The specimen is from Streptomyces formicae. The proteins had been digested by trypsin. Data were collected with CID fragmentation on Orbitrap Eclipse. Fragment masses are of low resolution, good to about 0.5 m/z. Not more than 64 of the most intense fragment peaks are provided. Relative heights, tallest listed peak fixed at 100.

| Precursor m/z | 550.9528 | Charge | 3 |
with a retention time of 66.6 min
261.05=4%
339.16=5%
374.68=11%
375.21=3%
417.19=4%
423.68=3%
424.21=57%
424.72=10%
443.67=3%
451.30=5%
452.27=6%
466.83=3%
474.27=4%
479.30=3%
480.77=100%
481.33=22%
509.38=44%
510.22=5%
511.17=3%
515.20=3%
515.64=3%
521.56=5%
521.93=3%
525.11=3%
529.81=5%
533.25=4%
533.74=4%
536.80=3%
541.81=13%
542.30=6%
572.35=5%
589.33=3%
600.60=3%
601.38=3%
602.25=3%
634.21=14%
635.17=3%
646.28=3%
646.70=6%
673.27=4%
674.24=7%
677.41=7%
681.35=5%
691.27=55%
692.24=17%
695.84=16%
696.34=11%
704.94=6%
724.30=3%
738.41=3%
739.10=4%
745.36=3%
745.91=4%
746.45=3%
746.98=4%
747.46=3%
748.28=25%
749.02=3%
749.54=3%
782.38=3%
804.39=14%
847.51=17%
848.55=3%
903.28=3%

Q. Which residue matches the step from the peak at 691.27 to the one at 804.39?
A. The gap is 113.12, which matches leucine or isoleucine (L/I), residue mass 113.08.

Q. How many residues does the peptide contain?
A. The peptide is 15 residues long.

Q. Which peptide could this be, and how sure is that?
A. (+304.21)-GDTVAVIGC(+57.02)GGVGNA
ID confidence: 0.99
Other possibilities: -

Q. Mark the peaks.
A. {"261.05": "y3", "374.68": "b5++", "417.19": "y5", "424.21": "b6++", "474.27": "y6", "480.77": "b7++", "509.38": "b8++", "634.21": "y7", "635.17": "y7 iso1", "677.41": "b4", "691.27": "y8", "692.24": "y8 iso1", "695.84": "b12++", "748.28": "b5", "804.39": "y9", "847.51": "b6", "848.55": "b6 iso1"}

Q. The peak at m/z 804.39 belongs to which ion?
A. The ion at m/z 804.39 is y9, corresponding to the last 9 residues (IGCGGVGNA), charge 1+.

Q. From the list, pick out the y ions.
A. y3, y5, y6, y7, y8 and y9.